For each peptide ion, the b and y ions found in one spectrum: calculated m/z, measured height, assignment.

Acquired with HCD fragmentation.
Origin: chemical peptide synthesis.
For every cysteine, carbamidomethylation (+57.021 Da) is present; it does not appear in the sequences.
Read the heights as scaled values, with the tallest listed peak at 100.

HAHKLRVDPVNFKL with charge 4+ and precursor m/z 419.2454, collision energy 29
m=132.102 i=5 "y1",
m=173.585 i=3 "b3++",
m=209.103 i=22 "b2",
m=237.632 i=7 "b4++",
m=260.197 i=19 "y2",
m=294.174 i=1 "b5++",
m=319.851 i=100 "b8+++",
m=346.162 i=2 "b3",
m=352.202 i=32 "b9+++",
m=372.225 i=2 "b6++",
m=385.224 i=3 "b10+++",
m=407.265 i=6 "y3",
m=421.759 i=2 "b7++",
m=423.239 i=2 "b11+++",
m=479.272 i=46 "b8++",
m=521.308 i=24 "y4",
m=527.799 i=38 "b9++",
m=577.333 i=8 "b10++",
m=600.859 i=1 "y10++",
m=634.355 i=8 "b11++",
m=717.429 i=5 "y6",
m=957.538 i=2 "b8"

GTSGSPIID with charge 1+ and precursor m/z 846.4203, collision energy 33
m=159.076 i=3 "b2",
m=246.108 i=4 "b3",
m=247.129 i=35 "y2",
m=303.130 i=2 "b4",
m=360.213 i=5 "y3",
m=390.162 i=13 "b5",
m=457.266 i=100 "y4",
m=487.215 i=7 "b6",
m=544.298 i=5 "y5",
m=600.299 i=21 "b7",
m=713.383 i=10 "b8"

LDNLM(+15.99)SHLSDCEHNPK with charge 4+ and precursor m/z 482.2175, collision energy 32
m=147.113 i=36 "y1",
m=229.118 i=43 "b2",
m=244.166 i=66 "y2",
m=248.137 i=18 "y4++",
m=343.161 i=17 "b3",
m=358.208 i=36 "y3",
m=392.674 i=33 "y6++",
m=493.703 i=26 "y8++",
m=495.267 i=37 "y4",
m=528.570 i=33 "y13+++",
m=550.245 i=19 "y9++",
m=566.584 i=12 "y14+++",
m=593.919 i=22 "b15+++",
m=604.926 i=14 "y15+++",
m=618.775 i=52 "y10++",
m=624.310 i=23 "y5",
m=662.291 i=100 "y11++",
m=735.809 i=88 "y12++",
m=784.341 i=28 "y6",
m=792.351 i=64 "y13++",
m=899.368 i=8 "y7",
m=986.400 i=51 "y8",
m=1099.484 i=24 "y9"

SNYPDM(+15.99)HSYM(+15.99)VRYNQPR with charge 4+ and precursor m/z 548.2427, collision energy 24
m=202.082 i=25 "b2",
m=365.146 i=5 "b3",
m=538.582 i=8 "y12+++",
m=576.924 i=11 "y13+++",
m=609.275 i=100 "y14+++",
m=663.630 i=73 "y15+++",
m=665.322 i=3 "y10++",
m=701.644 i=4 "y16+++",
m=733.852 i=2 "y11++"

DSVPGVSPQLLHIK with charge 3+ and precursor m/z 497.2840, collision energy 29
m=147.113 i=4 "y1",
m=203.066 i=12 "b2",
m=260.197 i=6 "y2",
m=302.135 i=2 "b3",
m=397.256 i=14 "y3",
m=424.771 i=7 "y7++",
m=468.287 i=6 "y8++",
m=510.340 i=7 "y4",
m=517.821 i=1 "y9++",
m=546.332 i=5 "y10++",
m=594.859 i=100 "y11++",
m=623.424 i=6 "y5",
m=644.393 i=4 "y12++",
m=751.482 i=2 "y6",
m=848.535 i=28 "y7",
m=935.567 i=21 "y8",
m=1034.636 i=4 "y9",
m=1091.657 i=9 "y10"

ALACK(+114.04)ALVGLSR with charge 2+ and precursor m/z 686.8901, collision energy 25
m=175.119 i=12 "y1",
m=185.128 i=12 "b2",
m=256.166 i=6 "b3",
m=262.151 i=19 "y2",
m=375.235 i=8 "y3",
m=416.196 i=5 "b4",
m=432.257 i=63 "y4",
m=531.325 i=35 "y5",
m=559.311 i=51 "y9++",
m=594.830 i=100 "y10++",
m=644.409 i=23 "y6",
m=651.372 i=10 "y11++",
m=715.446 i=46 "y7",
m=729.371 i=13 "b6",
m=842.455 i=19 "b7",
m=941.524 i=37 "b8",
m=957.584 i=22 "y8",
m=1111.629 i=10 "b10",
m=1117.615 i=21 "y9",
m=1188.652 i=23 "y10"

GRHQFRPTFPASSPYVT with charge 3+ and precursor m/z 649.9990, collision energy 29
m=120.066 i=13 "y1",
m=214.130 i=2 "b2",
m=219.134 i=12 "y2",
m=479.250 i=5 "y4",
m=564.297 i=19 "b9++",
m=648.341 i=10 "b11++",
m=691.857 i=9 "b12++",
m=735.373 i=55 "y13++",
m=783.900 i=5 "b14++",
m=865.432 i=100 "b15++",
m=914.966 i=11 "b16++"

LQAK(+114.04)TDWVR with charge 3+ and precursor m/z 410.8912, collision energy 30
m=175.119 i=33 "y1",
m=230.637 i=2 "y3++",
m=242.150 i=36 "b2",
m=274.187 i=34 "y2",
m=278.166 i=2 "b4++",
m=313.187 i=8 "b3",
m=386.203 i=2 "b6++",
m=459.743 i=10 "y6++",
m=460.267 i=83 "y3",
m=495.262 i=8 "y7++",
m=555.325 i=1 "b4",
m=575.294 i=53 "y4",
m=676.341 i=100 "y5",
m=918.479 i=4 "y6",
m=989.516 i=1 "y7"

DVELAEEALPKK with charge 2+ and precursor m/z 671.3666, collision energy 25
m=147.113 i=10 "y1",
m=215.103 i=59 "b2",
m=275.208 i=4 "y2",
m=344.145 i=88 "b3",
m=372.261 i=86 "y3",
m=443.256 i=2 "y8++",
m=457.229 i=31 "b4",
m=485.345 i=20 "y4",
m=499.798 i=11 "y9++",
m=528.266 i=20 "b5",
m=556.382 i=17 "y5",
m=564.319 i=57 "y10++",
m=613.853 i=12 "y11++",
m=657.309 i=9 "b6",
m=685.424 i=25 "y6",
m=786.352 i=10 "b7",
m=814.467 i=53 "y7",
m=857.389 i=31 "b8",
m=885.504 i=100 "y8",
m=970.473 i=16 "b9",
m=998.588 i=52 "y9",
m=1127.631 i=44 "y10"

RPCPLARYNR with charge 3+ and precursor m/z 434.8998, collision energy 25
m=175.119 i=13 "y1",
m=207.600 i=6 "b3++",
m=254.161 i=11 "b2",
m=256.126 i=9 "b4++",
m=289.162 i=3 "y2",
m=312.668 i=2 "b5++",
m=340.185 i=2 "y5++",
m=348.187 i=2 "b6++",
m=414.192 i=22 "b3",
m=426.237 i=10 "b7++",
m=445.254 i=5 "y7++",
m=452.225 i=14 "y3",
m=507.769 i=2 "b8++",
m=511.245 i=2 "b4",
m=525.269 i=3 "y8++",
m=564.790 i=26 "b9++",
m=573.795 i=100 "y9++",
m=624.329 i=8 "b5",
m=695.366 i=2 "b6"

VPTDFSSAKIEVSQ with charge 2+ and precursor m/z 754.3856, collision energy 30
m=147.076 i=93 "y1",
m=197.128 i=34 "b2",
m=234.108 i=100 "y2",
m=298.176 i=12 "b3",
m=333.177 i=13 "y3",
m=413.203 i=26 "b4",
m=462.219 i=12 "y4",
m=467.237 i=3 "b9++",
m=523.779 i=4 "b10++",
m=560.271 i=13 "b5",
m=575.304 i=29 "y5",
m=588.301 i=18 "b11++",
m=637.835 i=9 "b12++",
m=681.351 i=5 "b13++",
m=703.398 i=13 "y6",
m=704.851 i=50 "y13++",
m=734.336 i=3 "b7",
m=774.436 i=9 "y7",
m=805.373 i=10 "b8",
m=861.468 i=16 "y8",
m=933.468 i=9 "b9",
m=948.500 i=25 "y9",
m=1046.552 i=7 "b10",
m=1095.568 i=14 "y10",
m=1175.594 i=22 "b11",
m=1210.595 i=13 "y11",
m=1274.663 i=11 "b12",
m=1311.643 i=16 "y12",
m=1361.695 i=12 "b13",
m=1408.695 i=2 "y13"